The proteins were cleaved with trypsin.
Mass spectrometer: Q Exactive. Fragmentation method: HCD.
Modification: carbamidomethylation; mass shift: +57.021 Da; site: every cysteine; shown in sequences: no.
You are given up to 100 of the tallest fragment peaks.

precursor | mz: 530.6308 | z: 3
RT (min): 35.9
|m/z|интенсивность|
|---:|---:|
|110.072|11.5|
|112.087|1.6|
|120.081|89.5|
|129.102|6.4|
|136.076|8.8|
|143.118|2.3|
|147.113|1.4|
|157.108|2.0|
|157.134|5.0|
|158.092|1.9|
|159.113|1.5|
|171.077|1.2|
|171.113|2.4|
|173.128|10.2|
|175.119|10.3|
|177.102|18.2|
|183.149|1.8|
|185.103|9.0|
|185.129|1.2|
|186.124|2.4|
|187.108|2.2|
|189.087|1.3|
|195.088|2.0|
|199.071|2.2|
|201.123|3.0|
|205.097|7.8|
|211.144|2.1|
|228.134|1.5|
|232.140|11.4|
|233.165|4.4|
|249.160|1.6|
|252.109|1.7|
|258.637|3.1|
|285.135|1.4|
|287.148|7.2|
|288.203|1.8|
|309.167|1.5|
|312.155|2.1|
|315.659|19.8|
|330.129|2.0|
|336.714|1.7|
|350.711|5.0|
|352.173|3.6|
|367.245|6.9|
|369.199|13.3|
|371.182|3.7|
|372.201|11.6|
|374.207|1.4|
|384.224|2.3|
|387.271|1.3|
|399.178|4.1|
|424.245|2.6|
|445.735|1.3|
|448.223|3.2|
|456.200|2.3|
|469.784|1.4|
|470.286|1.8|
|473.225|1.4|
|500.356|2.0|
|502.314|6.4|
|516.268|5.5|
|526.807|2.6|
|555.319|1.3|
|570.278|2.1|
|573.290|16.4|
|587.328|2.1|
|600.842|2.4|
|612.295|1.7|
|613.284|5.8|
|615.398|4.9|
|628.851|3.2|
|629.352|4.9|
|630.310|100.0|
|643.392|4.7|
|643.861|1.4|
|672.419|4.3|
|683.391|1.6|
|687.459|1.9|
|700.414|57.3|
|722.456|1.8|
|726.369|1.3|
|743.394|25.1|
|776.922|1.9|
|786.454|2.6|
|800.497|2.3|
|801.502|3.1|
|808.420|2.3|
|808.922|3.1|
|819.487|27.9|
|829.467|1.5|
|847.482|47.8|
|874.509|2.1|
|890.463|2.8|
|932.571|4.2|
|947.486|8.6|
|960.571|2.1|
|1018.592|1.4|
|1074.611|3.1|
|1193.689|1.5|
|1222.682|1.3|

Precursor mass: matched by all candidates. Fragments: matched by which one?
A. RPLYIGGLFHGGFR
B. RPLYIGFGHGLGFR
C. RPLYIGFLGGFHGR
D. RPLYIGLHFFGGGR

Candidate C, RPLYIGFLGGFHGR. Matched b and y fragment ions: 10 for A, 12 for B, 23 for C and 9 for D.

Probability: 0.99
Peaks accounted for: y1 175.119 | y2 232.140 | y3 369.199 | y3++ 185.103 | y4 516.268 | y4++ 258.637 | y5 573.290 | y5++ 287.148 | y6 630.310 | y6++ 315.659 | y7 743.394 | y7++ 372.201 | y8 890.463 | y8++ 445.735 | y9 947.486 | b3 367.245 | b5 643.392 | b6 700.414 | b6++ 350.711 | b7 847.482 | b7++ 424.245 | b8 960.571 | b10 1074.611 | y1-H2O 157.108 | y1-NH3 158.092 | y3-NH3 352.173 | y6-NH3 613.284 | y7-NH3 726.369 | b6-NH3 683.391 | b7-H2O 829.467 | a5 615.398 | a6 672.419 | a7 819.487 | a8 932.571 | internal IG-CO 143.118 | internal IG 171.113 | internal GF-CO 177.102 | internal PL-CO 183.149 | internal HG 195.088 | internal GF 205.097 | internal PL 211.144 | internal LGG 228.134 | internal FH 285.135 | internal PLY 374.207 | internal GGFH 399.178 | Imm-H 110.072 | Imm-R-NH3 112.087 | Imm-F 120.081 | Imm-Y 136.076